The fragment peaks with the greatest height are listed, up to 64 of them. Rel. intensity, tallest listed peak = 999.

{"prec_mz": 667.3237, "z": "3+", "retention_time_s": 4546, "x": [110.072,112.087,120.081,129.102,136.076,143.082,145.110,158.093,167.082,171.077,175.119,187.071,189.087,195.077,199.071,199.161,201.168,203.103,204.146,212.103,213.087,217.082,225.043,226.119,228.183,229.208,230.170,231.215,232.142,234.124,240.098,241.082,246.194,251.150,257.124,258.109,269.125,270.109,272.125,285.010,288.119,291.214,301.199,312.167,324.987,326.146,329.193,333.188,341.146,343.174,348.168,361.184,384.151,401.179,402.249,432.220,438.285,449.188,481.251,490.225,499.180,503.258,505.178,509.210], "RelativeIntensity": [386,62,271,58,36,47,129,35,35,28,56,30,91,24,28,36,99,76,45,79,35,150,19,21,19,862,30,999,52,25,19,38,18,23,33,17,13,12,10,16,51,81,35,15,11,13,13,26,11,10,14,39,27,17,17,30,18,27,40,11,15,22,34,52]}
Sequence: (itraq4)-SEAAADREDDPNFFK(itraq4), uncertain, 45%; else other, uncertain, 55%
Precursor neutral mass: 1998.949 Da
Fragment annotation: 120.081 imm(F), 145.110 whole tag, 291.214 y1, 112.087 imm(R-17), 232.142 b1, 204.146 a1, 361.184 b2, 432.220 b3, 333.188 a2, 503.258 b4, 438.285 y2, 343.174 b2-18

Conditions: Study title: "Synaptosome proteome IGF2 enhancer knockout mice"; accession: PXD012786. In terms of species, the sample is from Mus musculus. The sample: strain: 129S1 background; material: striatal synaptosomes; itraq channels: wild type and Igf2 enhancer knockout striatum pools. Proteins were cut into peptides with trypsin. The experiment used Q Exactive as its mass spectrometer.